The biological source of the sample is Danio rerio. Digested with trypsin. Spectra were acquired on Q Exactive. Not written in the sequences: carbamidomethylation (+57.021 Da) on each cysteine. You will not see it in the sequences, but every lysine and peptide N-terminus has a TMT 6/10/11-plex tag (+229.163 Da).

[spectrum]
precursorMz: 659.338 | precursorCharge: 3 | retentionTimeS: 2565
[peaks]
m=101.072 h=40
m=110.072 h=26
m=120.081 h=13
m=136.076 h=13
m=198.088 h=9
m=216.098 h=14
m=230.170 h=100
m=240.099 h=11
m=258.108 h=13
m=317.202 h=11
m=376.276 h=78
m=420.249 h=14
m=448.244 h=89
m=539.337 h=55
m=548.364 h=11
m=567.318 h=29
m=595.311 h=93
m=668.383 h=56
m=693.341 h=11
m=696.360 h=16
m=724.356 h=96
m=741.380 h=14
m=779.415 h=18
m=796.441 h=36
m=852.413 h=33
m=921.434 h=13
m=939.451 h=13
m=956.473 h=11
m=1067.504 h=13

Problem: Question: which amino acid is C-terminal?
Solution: K (lysine).

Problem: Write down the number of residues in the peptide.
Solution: Residue count: 12.

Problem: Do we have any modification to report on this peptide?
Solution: No, none.

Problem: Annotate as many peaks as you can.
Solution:
376.276: y1
539.337: y2
668.383: y3
796.441: y4
317.202: b1
448.244: b2
595.311: b3
724.356: b4
852.413: b5
939.451: b6
1067.504: b7
779.415: y4-NH3
921.434: b6-H2O
420.249: a2
567.318: a3
696.360: a4
198.088: int QS-H2O
216.098: int QS
240.099: int EQ-H2O
258.108: int EQ
101.072: Imm-Q
120.081: Imm-F
136.076: Imm-Y
230.170: tag ion

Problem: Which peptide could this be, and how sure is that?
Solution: SMFEQSQIQEYK
Reliability: near certain, 99%
Other candidates: none

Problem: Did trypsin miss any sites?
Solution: No site was missed.

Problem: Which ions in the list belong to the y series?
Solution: y1, y2, y3 and y4.

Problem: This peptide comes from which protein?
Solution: Myosin regulatory light chain 2, skeletal muscle isoform A (mylpfa, O93409), residues 21 to 32 (not unique: other genes encoding it, 1).

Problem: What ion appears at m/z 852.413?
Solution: The ion observed at m/z 852.413 is b5. It represents the first 5 residues (SMFEQ), charge 1+.